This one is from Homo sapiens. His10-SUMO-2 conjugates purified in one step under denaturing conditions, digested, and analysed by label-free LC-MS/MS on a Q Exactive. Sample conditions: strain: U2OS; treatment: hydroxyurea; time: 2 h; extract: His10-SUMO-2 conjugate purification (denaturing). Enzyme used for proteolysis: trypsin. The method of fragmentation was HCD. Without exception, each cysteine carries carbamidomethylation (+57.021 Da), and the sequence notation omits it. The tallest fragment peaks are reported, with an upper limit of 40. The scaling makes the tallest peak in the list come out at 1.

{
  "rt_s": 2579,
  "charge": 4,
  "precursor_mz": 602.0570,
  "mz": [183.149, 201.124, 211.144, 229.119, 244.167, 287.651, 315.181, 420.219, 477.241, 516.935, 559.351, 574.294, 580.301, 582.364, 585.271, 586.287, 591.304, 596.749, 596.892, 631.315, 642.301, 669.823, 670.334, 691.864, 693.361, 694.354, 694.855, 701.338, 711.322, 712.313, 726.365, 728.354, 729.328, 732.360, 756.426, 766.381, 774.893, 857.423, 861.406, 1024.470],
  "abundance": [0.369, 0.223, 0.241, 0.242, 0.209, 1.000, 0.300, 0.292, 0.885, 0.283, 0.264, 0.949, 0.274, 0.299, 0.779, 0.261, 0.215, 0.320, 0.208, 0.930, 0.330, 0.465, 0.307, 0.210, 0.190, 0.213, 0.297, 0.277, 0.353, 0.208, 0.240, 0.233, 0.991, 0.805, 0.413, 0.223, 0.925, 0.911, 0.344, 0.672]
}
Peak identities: 183.149 -> int PI-CO; 211.144 -> int PI; 287.651 -> y6(2+); 315.181 -> int WK; 420.219 -> y4; 477.241 -> y5; 516.935 -> y14(3+); 574.294 -> y6; 585.271 -> b5; 631.315 -> y7; 642.301 -> b6; 669.823 -> y12(2+); 711.322 -> b7-H2O; 726.365 -> y13(2+); 729.328 -> b7; 732.360 -> y8; 766.381 -> y14-NH3(2+); 774.893 -> y14(2+); 857.423 -> b8; 861.406 -> y9; 1024.470 -> y10
Likeliest peptide: (+43.01)-GNRVDGSKPIWKYETGPGGTSR 0.99
Precursor mass error: +4.4 ppm | Backbone bonds with an ion: 13 of 21 | Protein: FMR1-interacting protein NUFIP2 (NUFIP2, Q7Z417) | Location: 270-291 | Protein's organism: Homo sapiens | Measured neutral mass: 2404.199 Da | Stretches of unproven order: G1-D5, W11-K12, G19-R22